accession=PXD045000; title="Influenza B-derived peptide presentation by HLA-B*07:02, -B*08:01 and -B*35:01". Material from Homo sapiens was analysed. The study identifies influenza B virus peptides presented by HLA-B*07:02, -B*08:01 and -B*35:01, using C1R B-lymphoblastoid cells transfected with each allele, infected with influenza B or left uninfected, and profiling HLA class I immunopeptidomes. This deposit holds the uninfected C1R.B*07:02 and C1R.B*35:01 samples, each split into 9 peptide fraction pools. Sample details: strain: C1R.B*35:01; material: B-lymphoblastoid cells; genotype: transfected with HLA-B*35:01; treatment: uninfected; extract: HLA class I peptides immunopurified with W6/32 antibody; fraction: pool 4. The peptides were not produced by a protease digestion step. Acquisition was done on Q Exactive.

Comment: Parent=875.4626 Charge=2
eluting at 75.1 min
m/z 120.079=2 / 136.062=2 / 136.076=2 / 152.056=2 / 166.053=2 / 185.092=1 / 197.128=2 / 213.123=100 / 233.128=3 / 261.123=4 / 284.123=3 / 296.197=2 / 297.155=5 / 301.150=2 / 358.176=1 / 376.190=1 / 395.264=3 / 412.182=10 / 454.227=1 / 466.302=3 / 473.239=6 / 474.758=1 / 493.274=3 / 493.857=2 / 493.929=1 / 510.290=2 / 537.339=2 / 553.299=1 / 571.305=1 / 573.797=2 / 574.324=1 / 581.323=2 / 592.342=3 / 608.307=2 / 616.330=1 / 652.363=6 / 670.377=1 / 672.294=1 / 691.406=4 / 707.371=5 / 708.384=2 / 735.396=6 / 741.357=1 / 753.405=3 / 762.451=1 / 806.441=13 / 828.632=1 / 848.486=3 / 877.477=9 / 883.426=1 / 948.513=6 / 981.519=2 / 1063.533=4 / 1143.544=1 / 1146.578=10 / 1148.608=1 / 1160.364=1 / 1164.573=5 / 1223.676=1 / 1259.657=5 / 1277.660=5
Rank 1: DPAQPVVVAADTLPYPP
How sure: 99%
Modified residues: none | Formula: C81H124N18O25 | Precursor mass error: +6.9 ppm | Matched intensity: 76% | Protein: Ribitol 5-phosphate transferase FKRP (FKRP, Q9H9S5) | Taxon: Homo sapiens
Fragment ions: 136.076 -> imm Y; 185.092 -> a2; 197.128 -> int PV; 213.123 -> y2; 233.128 -> int PY-CO; 261.123 -> int PY; 284.123 -> b3; 296.197 -> int PVV; 297.155 -> int PAQ; 358.176 -> y3-H2O; 376.190 -> y3; 395.264 -> int PVVV; 412.182 -> b4; 466.302 -> int PVVVA; 473.239 -> y4; 493.274 -> int PAQPV; 537.339 -> int PVVVAA; 592.342 -> int PAQPVV; 608.307 -> b6; 707.371 -> b7; 806.441 -> b8; 877.477 -> b9; 948.513 -> b10; 1063.533 -> b11; 1146.578 -> b12-H2O; 1223.676 -> y12-H2O; 1259.657 -> b13-H2O; 1277.660 -> b13